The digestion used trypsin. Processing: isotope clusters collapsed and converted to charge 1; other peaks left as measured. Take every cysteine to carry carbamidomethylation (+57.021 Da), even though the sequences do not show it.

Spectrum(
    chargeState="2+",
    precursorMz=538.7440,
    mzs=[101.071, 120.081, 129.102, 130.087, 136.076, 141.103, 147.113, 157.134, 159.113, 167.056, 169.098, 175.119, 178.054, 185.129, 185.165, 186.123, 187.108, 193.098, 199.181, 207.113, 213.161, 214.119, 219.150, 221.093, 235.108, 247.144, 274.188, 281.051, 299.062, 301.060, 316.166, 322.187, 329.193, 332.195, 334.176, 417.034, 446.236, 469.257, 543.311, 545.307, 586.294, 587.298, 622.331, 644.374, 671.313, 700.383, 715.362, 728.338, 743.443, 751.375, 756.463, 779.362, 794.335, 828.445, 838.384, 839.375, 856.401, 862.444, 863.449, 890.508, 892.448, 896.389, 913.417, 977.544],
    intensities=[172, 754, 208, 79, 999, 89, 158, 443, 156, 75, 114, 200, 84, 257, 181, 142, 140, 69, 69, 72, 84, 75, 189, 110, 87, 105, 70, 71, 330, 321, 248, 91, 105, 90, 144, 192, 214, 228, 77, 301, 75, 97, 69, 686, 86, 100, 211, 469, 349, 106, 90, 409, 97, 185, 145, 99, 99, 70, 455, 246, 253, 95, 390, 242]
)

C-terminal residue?
Arginine (R)

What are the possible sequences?
1. YGQGSDFFR | 99%

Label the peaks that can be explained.
y1 175.119 | y2 322.187 | y3 469.257 | y5 671.313 | y6 728.338 | y7 856.401 | y8 913.417 | b2 221.093 | y7-H2O 838.384 | y7-NH3 839.375 | y8-NH3 896.389 | a2 193.098 | Q immonium 101.071 | F immonium 120.081 | Y immonium 136.076

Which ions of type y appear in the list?
y1, y2, y3, y5, y6, y7 and y8.